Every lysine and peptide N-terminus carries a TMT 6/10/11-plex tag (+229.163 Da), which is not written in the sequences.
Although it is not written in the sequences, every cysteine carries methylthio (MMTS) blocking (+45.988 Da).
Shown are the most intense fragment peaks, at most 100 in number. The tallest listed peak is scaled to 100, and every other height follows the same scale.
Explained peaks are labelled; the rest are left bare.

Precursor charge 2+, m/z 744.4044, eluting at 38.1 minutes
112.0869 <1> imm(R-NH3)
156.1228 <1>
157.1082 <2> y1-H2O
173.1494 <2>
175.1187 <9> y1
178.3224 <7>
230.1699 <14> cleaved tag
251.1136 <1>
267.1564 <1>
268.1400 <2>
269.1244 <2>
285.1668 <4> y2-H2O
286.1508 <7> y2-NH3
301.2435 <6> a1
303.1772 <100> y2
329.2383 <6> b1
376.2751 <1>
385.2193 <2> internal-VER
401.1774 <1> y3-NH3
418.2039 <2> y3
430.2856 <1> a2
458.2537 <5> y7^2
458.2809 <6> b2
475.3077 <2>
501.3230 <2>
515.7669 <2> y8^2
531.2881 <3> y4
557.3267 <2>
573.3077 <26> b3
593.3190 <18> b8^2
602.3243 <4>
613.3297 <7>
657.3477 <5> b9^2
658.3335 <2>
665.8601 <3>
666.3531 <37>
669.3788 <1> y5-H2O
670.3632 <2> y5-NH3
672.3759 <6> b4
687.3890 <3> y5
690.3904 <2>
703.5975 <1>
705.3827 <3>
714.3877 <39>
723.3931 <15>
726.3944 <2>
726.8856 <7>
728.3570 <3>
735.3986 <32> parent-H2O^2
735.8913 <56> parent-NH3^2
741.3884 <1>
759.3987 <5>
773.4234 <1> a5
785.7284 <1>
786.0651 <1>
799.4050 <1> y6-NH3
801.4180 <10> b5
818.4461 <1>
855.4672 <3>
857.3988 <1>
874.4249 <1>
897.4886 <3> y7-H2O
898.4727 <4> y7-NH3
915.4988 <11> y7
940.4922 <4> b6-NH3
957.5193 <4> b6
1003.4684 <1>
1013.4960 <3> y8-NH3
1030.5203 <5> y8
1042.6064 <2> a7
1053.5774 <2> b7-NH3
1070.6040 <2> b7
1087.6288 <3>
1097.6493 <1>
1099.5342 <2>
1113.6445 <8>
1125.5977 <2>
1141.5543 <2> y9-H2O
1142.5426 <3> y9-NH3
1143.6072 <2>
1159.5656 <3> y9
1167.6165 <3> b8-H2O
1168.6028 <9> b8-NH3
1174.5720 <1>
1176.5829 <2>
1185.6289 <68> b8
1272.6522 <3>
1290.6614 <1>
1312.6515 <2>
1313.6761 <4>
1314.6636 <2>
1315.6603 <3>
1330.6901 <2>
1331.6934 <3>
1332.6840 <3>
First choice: VEDVERLDQR - secure
Modified residues: only the fixed ones
Elemental formula: C59[13C]4H107N18[15N]O22
Calculated mass: 1486.7943 Da
Precursor mass error: -0.0 ppm
Backbone bonds with an ion: 9 of 9
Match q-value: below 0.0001
Protein match: Glycogen phosphorylase, muscle form (Pygm, Q9WUB3)
Location: 716-725
Organism: Mus musculus
Observed mass: 1486.794 Da
Order taken from the database: none

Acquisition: Taxon: Mus musculus. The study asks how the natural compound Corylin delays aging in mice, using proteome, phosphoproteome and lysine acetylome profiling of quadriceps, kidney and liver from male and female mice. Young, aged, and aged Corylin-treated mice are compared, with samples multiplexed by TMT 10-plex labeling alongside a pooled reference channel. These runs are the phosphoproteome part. Recorded for this sample: strain: C57BL/6J; material: quadriceps muscle; extract: TiO2 phosphopeptide enrichment (acetyl-lysine flow-through); sex: male; mixed groups: young, aged, aged + Corylin, pooled reference. Peptides were produced with trypsin as the protease. MS instrument: Orbitrap Fusion Lumos.